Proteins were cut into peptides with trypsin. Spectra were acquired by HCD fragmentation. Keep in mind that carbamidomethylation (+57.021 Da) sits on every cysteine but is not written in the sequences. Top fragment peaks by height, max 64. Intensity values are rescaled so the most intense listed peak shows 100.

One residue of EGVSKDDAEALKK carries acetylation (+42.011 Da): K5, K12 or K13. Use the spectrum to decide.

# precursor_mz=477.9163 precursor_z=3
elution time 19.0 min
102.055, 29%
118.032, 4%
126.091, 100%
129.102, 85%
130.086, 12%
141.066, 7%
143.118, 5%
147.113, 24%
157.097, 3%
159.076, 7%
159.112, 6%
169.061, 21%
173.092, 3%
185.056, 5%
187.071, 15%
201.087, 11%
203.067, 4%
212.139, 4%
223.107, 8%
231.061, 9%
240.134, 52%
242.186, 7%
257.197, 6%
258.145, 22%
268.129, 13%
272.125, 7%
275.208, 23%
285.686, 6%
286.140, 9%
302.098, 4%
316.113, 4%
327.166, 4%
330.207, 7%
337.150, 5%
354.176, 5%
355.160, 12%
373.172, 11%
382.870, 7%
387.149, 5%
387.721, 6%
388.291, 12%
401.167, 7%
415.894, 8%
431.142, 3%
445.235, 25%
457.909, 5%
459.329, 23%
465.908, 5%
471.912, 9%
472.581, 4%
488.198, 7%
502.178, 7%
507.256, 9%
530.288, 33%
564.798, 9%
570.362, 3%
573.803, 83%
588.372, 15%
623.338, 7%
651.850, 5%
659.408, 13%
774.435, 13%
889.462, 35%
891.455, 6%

The site is K5, that is, EGVSK[Acetyl]DDAEALKK. With the modification on K5 there is a fit to y8++ at 445.235, y4 at 459.329 and y8 at 889.462; with it on K12 there is not. The ion evidence from y1 at 147.113, y8++ at 445.235 and y8 at 889.462 matches a modified K5 and not a modification on K13.

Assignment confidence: 90%
What each peak is: y1 = 147.113, y2 = 275.208, y3 = 388.291, y4 = 459.329, y5 = 588.372, y6 = 659.408, y6++ = 330.207, y7 = 774.435, y7++ = 387.721, y8 = 889.462, y8++ = 445.235, y9++ = 530.288, y10++ = 573.803, y10+++ = 382.870, y11++ = 623.338, y11+++ = 415.894, y12++ = 651.850, b2 = 187.071, b3 = 286.140, b4 = 373.172, y1-H2O = 129.102, y1-NH3 = 130.086, y2-H2O = 257.197, y5-H2O = 570.362, y5-H2O++ = 285.686, y10-H2O++ = 564.798, b2-H2O = 169.061, b3-H2O = 268.129, b4-H2O = 355.160, a1 = 102.055, a2 = 159.076, a3 = 258.145, p-H2O+++ = 471.912, internal GV = 157.097, internal AE-CO = 173.092, internal AE = 201.087, internal DD-CO = 203.067, internal DD = 231.061, internal LK = 242.186, internal AEA = 272.125, internal DDA = 302.098, internal DAE = 316.113, internal DAEA = 387.149, internal K[Acetyl]DD = 401.167, internal DDAE = 431.142, internal SK[Acetyl]DD = 488.198, K(ac)-NH3 immonium = 126.091, K(ac) immonium = 143.118